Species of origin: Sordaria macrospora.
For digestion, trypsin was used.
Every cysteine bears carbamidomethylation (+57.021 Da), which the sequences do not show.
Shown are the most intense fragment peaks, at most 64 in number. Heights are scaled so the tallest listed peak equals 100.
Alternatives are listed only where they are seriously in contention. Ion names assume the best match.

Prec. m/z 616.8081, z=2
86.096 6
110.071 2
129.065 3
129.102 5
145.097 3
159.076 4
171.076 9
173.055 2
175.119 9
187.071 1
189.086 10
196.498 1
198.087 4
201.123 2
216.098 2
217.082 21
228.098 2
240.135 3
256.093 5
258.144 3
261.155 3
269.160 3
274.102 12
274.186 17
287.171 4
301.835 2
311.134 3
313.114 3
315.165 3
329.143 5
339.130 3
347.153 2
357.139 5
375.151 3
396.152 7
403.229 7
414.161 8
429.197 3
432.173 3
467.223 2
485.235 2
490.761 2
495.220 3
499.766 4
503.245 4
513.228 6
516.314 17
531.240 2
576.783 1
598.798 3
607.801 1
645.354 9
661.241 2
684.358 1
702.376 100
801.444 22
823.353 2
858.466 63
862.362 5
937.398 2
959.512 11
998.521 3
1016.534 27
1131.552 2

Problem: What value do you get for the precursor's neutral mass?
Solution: The expression (m/z − 1.00728) × 2 evaluates to 1231.602 Da.

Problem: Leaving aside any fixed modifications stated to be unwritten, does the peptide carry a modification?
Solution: No reportable modification.

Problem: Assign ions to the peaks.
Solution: 175.12 y1, 274.19 y2, 403.23 y3, 516.31 y4, 645.35 y5, 702.38 y6, 801.44 y7, 858.47 y8, 959.51 y9, 1016.53 y10, 1131.55 y11, 217.08 b2, 274.10 b3, 375.15 b4, 432.17 b5, 531.24 b6, 998.52 y10-H2O, 499.77 y10-H2O^2, 256.09 b3-H2O, 357.14 b4-H2O, 414.16 b5-H2O, 513.23 b6-H2O, 189.09 a2, 347.15 a4, 503.25 a6, 607.80 parent-H2O^2, 159.08 int(GT), 173.06 int(DG), 187.07 int(GE), 198.09 int(GTG-H2O), 216.10 int(GTG), 240.14 int(TGV-H2O), 258.14 int(TGV), 315.17 int(GTGV), 429.20 int(GEIE), 86.10 L/I immonium

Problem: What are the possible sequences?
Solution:
1. TDGTGVGEIEVR (confidence 0.99)